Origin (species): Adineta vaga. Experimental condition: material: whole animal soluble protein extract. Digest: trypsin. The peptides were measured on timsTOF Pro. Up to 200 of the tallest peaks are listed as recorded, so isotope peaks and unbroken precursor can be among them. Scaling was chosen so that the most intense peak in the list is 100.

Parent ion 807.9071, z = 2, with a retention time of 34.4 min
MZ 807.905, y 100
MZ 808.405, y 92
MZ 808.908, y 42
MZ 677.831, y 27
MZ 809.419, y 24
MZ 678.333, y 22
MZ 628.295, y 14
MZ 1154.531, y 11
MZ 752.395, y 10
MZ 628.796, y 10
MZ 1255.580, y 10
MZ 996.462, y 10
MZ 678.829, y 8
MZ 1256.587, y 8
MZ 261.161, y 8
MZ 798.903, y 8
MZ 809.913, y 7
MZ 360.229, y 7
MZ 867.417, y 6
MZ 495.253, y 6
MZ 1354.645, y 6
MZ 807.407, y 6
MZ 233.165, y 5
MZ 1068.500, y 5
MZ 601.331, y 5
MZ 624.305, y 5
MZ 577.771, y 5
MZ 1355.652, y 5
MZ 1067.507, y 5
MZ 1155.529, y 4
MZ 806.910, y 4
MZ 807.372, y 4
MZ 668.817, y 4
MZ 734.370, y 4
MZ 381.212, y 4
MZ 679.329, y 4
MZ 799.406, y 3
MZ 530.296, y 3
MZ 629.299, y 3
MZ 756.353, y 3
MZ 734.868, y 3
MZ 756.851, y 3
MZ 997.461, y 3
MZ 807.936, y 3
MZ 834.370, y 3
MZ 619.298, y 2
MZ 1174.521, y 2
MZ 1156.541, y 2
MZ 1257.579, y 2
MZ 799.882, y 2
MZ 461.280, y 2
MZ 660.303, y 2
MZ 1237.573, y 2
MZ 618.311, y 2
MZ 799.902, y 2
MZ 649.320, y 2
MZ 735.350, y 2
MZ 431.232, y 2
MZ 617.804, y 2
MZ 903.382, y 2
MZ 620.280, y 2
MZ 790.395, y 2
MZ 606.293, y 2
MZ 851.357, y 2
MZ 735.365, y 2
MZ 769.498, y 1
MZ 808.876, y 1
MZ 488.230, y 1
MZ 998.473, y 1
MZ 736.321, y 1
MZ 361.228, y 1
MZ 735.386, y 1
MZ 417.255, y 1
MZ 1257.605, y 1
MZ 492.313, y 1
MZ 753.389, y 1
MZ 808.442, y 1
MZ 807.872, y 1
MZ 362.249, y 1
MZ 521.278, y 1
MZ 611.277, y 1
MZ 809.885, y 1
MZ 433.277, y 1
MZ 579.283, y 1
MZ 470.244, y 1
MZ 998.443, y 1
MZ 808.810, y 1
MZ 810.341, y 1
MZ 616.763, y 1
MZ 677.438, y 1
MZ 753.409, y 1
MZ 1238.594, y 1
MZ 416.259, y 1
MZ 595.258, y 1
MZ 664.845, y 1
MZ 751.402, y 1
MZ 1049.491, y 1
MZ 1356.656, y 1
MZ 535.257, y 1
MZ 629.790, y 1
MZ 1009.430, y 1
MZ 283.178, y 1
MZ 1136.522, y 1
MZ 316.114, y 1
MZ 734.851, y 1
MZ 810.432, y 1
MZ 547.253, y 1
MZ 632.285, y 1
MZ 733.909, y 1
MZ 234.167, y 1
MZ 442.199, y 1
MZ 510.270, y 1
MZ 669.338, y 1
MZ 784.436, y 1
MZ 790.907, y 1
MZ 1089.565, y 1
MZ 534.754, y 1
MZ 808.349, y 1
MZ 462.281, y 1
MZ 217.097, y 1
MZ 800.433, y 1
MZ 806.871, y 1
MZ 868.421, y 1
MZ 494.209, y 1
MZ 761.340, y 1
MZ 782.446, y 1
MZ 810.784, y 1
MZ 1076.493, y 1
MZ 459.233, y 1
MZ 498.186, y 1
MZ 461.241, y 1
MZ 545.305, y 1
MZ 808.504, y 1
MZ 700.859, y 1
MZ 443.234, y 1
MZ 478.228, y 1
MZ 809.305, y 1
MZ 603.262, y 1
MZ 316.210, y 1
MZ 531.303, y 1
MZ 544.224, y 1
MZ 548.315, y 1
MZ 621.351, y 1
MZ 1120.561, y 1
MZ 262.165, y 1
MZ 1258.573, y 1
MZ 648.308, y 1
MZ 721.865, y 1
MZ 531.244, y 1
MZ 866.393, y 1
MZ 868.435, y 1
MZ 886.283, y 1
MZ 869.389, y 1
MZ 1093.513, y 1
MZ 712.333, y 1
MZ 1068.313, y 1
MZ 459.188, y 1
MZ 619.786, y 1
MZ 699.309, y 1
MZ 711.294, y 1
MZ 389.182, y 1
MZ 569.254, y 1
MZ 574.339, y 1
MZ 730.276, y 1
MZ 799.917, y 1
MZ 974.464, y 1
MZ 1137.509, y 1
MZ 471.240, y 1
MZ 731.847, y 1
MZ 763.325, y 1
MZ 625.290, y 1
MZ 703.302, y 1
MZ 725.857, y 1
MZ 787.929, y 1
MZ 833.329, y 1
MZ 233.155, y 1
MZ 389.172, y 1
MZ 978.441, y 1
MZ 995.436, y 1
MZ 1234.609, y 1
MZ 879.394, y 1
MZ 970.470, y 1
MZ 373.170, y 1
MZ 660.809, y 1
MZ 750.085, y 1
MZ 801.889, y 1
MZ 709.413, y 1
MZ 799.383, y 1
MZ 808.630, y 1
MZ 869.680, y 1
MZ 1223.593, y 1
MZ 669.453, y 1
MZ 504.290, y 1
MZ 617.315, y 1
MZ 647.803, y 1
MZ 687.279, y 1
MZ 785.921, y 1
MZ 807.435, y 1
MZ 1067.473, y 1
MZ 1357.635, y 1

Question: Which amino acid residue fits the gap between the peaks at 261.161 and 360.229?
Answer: Gap of 99.068 observed, consistent with residue mass 99.068 for valine (V).

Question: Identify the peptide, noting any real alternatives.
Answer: FIVTSAEDKENFSK (confidence 99%)

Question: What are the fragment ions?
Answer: 381.212 y3, 495.253 y4, 624.305 y5, 752.395 y6, 867.417 y7, 996.462 y8, 1067.507 y9, 1154.531 y10, 577.771 y10^2, 1255.580 y11, 628.295 y11^2, 1354.645 y12, 677.831 y12^2, 734.370 y13^2, 261.161 b2, 360.229 b3, 461.280 b4, 548.315 b5, 1120.561 b10, 1234.609 b11, 617.804 b11^2, 734.851 b13^2, 478.228 y4-17, 606.293 y5-18, 978.441 y8-18, 1049.491 y9-18, 1136.522 y10-18, 1137.509 y10-17, 569.254 y10-17^2, 1237.573 y11-18, 619.298 y11-18^2, 619.786 y11-17^2, 668.817 y12-18^2, 530.296 b5-18, 601.331 b6-18, 725.857 b13-18^2, 233.165 a2, 798.903 precursor-18^2, 799.383 precursor-17^2, 807.905 precursor^2, 316.114 internal AED, 373.170 internal EDK, 234.167 a2+i, 262.165 b2+i, 462.281 b4+i, 531.303 b5-18+i, 618.311 b11^2+i, 628.796 y11^2+i, 629.299 y11^2+2i, 678.333 y12^2+i, 678.829 y12^2+2i, 679.329 y12^2+3i, 734.868 y13^2+i, 735.350 b13^2+i, 735.365 y13^2+2i, 799.406 precursor-18^2+i, 799.902 precursor-18^2+2i, 808.405 precursor^2+i, 868.421 y7+i, 997.461 y8+i, 998.473 y8+2i, 1155.529 y10+i, 1156.541 y10+2i, 1256.587 y11+i, 1355.652 y12+i, 1356.656 y12+2i

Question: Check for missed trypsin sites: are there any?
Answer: Missed cleavage count: 1; located after K9.

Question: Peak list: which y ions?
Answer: y3, y4, y5, y6, y7, y8, y9, y10, y11, y12 and y13.